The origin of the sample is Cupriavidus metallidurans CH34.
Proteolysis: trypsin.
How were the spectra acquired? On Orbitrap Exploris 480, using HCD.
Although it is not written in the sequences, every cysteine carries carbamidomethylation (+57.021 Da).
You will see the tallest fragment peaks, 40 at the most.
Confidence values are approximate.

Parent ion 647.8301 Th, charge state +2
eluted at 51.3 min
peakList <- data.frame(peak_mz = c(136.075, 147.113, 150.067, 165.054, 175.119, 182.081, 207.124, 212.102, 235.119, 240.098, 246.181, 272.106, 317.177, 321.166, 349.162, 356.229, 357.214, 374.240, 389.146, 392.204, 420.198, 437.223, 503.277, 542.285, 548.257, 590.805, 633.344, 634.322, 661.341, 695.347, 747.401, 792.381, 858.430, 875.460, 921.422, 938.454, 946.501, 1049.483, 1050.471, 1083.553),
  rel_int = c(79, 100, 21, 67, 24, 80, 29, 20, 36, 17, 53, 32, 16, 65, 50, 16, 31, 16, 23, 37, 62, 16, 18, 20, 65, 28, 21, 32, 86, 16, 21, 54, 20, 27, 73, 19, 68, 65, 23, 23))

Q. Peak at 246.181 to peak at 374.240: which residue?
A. That is a gap of 128.059, so it matches glutamine (Q) (residue mass 128.059).

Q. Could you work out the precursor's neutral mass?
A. The neutral mass is 1293.646 Da, from (m/z − 1.00728) × 2.

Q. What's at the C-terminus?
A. K, that is, lysine.

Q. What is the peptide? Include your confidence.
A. GGPHAQIMEQVK
Assignment confidence: high, 99%
Alternative assignments: none

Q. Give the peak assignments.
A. y1 (147.113) | y2 (246.181) | y3 (374.240) | y4 (503.277) | y5 (634.322) | y6 (747.401) | y7 (875.460) | y8 (946.501) | y9 (1083.553) | y9++ (542.285) | y10++ (590.805) | b3 (212.102) | b4 (349.162) | b5 (420.198) | b6 (548.257) | b7 (661.341) | b8 (792.381) | b9 (921.422) | b10 (1049.483) | y3-H2O (356.229) | y3-NH3 (357.214) | y7-NH3 (858.430) | a4 (321.166) | a5 (392.204) | a7 (633.344) | PH-CO internal (207.124) | PH internal (235.119) | MEQ internal (389.146)